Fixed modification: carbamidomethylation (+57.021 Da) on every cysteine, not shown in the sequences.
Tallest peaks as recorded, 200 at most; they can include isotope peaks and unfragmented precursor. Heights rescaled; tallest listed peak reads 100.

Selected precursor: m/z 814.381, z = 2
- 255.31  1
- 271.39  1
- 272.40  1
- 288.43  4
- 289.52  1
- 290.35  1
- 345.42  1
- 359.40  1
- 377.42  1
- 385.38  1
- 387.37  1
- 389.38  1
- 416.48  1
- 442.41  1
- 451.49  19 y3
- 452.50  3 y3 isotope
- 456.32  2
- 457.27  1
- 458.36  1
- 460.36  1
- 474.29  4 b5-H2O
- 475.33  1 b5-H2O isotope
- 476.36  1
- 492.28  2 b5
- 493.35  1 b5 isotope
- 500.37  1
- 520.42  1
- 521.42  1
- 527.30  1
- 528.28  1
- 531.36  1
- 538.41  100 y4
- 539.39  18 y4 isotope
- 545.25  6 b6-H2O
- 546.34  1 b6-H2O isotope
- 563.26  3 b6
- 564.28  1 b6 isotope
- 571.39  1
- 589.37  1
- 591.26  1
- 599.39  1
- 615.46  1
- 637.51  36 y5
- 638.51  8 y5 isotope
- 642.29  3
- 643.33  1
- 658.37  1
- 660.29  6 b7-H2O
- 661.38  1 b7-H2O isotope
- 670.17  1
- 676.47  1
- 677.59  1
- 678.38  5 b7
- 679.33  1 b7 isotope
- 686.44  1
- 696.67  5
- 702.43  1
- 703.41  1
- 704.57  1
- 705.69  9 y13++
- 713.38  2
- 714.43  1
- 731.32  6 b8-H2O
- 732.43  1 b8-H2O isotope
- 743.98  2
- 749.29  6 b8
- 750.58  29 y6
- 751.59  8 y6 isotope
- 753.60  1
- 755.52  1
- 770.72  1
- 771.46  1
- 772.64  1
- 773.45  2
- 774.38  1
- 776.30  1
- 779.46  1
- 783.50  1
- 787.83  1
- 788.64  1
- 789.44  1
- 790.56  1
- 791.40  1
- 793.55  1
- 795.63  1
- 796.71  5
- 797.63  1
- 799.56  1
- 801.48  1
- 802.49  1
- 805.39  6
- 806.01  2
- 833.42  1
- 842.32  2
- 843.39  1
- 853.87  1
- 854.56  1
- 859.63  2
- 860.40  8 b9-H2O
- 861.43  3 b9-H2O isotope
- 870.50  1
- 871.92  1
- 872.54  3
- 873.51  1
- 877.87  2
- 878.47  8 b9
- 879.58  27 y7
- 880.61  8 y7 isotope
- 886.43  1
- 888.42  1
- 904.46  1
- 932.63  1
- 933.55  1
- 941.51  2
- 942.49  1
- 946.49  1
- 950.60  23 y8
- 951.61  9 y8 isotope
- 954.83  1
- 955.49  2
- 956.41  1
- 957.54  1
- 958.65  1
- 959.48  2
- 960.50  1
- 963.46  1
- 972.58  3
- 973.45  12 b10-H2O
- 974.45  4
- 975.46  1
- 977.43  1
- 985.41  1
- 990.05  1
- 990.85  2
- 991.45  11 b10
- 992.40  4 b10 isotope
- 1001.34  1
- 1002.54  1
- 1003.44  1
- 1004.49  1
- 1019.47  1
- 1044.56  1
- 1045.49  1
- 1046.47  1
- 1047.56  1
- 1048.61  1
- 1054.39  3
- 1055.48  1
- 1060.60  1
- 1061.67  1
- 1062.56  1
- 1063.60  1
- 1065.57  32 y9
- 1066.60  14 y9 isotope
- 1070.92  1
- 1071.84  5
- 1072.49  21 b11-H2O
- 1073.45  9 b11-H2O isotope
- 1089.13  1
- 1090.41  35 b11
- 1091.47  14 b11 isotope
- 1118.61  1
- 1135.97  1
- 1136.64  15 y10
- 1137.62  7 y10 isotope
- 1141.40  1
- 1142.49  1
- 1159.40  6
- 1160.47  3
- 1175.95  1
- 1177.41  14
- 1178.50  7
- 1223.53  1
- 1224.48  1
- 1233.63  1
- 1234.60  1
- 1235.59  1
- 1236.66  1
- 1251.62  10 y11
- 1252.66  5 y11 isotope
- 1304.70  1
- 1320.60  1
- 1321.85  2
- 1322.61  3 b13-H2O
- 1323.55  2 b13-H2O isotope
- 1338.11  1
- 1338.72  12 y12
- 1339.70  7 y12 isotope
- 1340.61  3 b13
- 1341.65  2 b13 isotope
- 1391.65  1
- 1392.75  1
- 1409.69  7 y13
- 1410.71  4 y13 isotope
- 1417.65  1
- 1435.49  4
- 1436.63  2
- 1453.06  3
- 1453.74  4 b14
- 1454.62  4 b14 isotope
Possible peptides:
1) SMASDADAELVSYIR (99%)
Modified residues: none
Molecular formula: C68H110N18O26S
Matched intensity: 77%
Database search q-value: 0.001
Taxon: Borreliella burgdorferi
Order taken from the database: S1-M2

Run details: The sample derives from Borreliella burgdorferi. Cell lysate separated on 10-40% glycerol gradient into 20 fractions; filter-aided SDS/urea digestion with trypsin, C18 desalting; nanoAcquity BEH C18 nanoLC, LTQ Orbitrap Velos, top-10 data-dependent CID, label-free. Recorded for this sample: run type: fraction series; strain: B31-5A4; material: cell lysate; medium: BSK-II medium; extract: glycerol gradient 10-40% fraction; fraction: fraction 7. The digestion used trypsin. Data were collected with CID fragmentation on LTQ Orbitrap Velos. Expect fragment mass errors of up to 0.5 m/z.